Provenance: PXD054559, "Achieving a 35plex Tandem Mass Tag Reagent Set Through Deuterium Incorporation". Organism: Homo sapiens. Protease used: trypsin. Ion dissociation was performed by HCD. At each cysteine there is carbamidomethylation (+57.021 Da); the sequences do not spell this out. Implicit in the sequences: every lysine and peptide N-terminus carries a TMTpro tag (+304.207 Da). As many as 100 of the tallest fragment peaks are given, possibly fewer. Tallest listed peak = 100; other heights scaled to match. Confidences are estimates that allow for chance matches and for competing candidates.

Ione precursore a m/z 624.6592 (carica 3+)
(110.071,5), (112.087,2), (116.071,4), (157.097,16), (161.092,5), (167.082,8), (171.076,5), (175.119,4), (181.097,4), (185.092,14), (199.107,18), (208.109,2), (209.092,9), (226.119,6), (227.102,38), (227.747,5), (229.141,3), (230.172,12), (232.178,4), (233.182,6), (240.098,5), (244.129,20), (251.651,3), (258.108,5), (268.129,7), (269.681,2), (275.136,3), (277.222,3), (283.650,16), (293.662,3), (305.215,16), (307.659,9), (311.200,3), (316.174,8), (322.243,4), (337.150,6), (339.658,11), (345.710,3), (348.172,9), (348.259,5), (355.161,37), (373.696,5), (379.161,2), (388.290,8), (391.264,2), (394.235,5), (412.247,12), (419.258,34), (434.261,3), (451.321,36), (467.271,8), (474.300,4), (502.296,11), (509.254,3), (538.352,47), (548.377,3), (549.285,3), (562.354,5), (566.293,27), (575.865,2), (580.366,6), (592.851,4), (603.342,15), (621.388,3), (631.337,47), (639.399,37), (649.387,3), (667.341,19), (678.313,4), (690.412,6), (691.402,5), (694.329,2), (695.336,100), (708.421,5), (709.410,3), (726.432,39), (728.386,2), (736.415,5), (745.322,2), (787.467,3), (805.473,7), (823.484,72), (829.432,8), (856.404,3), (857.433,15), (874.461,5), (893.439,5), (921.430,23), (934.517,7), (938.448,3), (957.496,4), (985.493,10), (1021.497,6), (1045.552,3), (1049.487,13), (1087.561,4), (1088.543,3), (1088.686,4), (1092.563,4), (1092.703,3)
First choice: NM[+15.9949]EPEQPSTSK
Certainty: very high
Molecular formula: C66[13C]14H132N16[15N]4O28S | Share of listed intensity explained: 72% | From protein: Cell death regulator Aven (AVEN, Q9NQS1) | Location: 336-346 | Order not shown by the fragments: P4-E5
Peaks accounted for: 157.097 int(PS-CO), 167.082 int(PS-H2O), 185.092 int(PS), 199.107 int(EP-CO), 209.092 int(EP-H2O), 226.119 int(QP), 227.102 int(EP), 240.098 int(EQ-H2O), 258.108 int(EQ), 269.681 y2^2, 305.215 whole tag, 311.200 y3-H2O^2, 337.150 int(PEQ-H2O), 355.161 int(PEQ), 391.264 a1, 412.247 y5^2, 419.258 b1, 451.321 y1, 467.271 y6-H2O^2, 502.296 b2-CH4SO, 538.352 y2, 566.293 b2, 621.388 y3-H2O, 631.337 b3-CH4SO, 639.399 y3, 667.341 a3, 678.313 b3-NH3, 695.336 b3, 708.421 y4-H2O, 709.410 y4-NH3, 726.432 y4, 728.386 b4-CH4SO, 805.473 y5-H2O, 823.484 y5, 857.433 b5-CH4SO, 893.439 a5, 921.430 b5, 934.517 y6-NH3, 985.493 b6-CH4SO, 1021.497 a6, 1049.487 b6